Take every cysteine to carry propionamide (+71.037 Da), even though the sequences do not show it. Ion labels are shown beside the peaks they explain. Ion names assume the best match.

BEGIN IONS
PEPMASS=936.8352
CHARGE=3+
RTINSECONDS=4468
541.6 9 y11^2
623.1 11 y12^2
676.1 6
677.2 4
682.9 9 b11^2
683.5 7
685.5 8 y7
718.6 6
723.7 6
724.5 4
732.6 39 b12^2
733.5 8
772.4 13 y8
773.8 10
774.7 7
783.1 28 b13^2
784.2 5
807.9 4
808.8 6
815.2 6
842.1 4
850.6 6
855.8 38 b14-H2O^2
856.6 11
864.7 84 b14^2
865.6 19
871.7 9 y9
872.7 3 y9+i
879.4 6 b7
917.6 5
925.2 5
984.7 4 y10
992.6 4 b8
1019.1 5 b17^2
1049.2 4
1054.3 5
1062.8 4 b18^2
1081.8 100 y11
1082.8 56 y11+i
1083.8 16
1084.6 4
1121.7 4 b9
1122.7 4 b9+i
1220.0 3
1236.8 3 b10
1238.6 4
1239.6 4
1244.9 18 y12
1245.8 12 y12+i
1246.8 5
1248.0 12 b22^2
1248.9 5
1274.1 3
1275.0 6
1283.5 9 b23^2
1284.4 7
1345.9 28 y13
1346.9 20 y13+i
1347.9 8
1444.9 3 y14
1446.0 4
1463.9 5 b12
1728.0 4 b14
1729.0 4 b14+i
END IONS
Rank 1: WDRPPQVIEDQVTYPIVSSLLGAPK
Estimated confidence: 99%
Alternatives: none in contention
Modified residues: none; Formula: C129H202N32O38; Mass error: -0.7 ppm; Intensity explained: 73%; Bond coverage: 14 of 24; Observed mass: 2807.484 Da; Residues the ladder does not order: W1-V7, S19-G22, P24-K25

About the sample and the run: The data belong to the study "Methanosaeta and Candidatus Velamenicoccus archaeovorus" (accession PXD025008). Differential ultracentrifugation (10 000 S and 100 S), protein extraction, SDS-PAGE with 10 slices per lane, in-gel trypsin digestion, C18 ZipTip cleanup, Easy-nLC II nano-HPLC with LTQ Orbitrap Velos MS/MS. The sample: run type: fraction series; organism: Methanosaeta and Candidatus Velamenicoccus archaeovorus (enrichment culture); material: cells; medium: methanogenic medium with limonene as carbon source; extract: 10 000 S pellet (10kS cells); fraction: gel slice 02. Proteolytic enzyme: trypsin. Fragmentation by CID; spectra measured on LTQ Orbitrap Velos. Fragment m/z values are accurate only to about 0.5.